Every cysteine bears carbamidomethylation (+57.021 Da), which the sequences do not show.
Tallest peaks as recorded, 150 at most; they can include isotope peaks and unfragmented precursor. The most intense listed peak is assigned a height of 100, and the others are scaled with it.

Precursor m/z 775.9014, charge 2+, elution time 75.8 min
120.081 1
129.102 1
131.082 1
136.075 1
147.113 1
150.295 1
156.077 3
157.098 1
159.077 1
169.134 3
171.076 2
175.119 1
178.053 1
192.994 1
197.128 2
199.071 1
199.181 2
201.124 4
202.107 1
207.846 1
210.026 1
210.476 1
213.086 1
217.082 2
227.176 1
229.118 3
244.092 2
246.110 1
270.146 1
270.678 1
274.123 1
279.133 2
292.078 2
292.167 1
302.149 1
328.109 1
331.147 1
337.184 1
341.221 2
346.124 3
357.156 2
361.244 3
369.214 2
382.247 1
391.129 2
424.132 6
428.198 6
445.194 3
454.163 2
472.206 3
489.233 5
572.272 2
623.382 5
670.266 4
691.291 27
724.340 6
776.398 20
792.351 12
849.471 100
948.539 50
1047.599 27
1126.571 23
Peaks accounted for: y7 = 849.47, y8 = 948.54, y9 = 1047.60, internal-VPEY = 489.23, y5 = 623.38, internal-VT = 201.12, internal-SEEV = 445.19, internal-VP-CO = 169.13, internal-EV = 229.12, internal-SEE = 346.12, y3 = 361.24, internal-VP = 197.13, internal-SE = 217.08, b2 = 159.08, b3 = 246.11, internal-SE-H2O = 199.07, y1 = 147.11, imm Y = 136.08, y1-H2O = 129.10, a2 = 131.08
Candidates: {"SASEEVVPEYVTLK": "85%"}
Modifications: none; Elemental formula: C69H111N15O25; Theoretical neutral mass: 1549.7876 Da; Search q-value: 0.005; Cleavage: one end was not made by the enzyme; Stretches of unproven order: S1-A2, P8-E9, Y10-V11, T12-L13

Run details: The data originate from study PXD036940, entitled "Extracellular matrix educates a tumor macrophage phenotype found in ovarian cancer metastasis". Sample: Homo sapiens. The sample: clinical group: ovarian cancer metastasis; extract: ECM enrichment, urea solubilization, trypsin digest. For digestion, trypsin was used. Note that the instrument was Q Exactive.